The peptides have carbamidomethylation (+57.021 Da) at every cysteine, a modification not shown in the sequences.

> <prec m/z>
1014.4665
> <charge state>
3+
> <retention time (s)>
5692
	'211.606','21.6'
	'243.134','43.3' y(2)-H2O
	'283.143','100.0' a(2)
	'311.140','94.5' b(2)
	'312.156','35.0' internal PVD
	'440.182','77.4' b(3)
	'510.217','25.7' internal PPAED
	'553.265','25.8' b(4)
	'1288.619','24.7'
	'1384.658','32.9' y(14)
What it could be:
- YFELYDAQQSPVDTPPAEDAAKGEGTEL: weak, 60%
- something unlisted: weak, 40%

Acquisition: The specimen is from Microbacterium sp. LEw-1055. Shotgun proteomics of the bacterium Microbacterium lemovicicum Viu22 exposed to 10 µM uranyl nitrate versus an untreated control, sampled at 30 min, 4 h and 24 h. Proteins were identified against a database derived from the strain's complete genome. Experimental condition: strain: Viu22. Digested with trypsin. For these measurements the instrument was Q Exactive HF.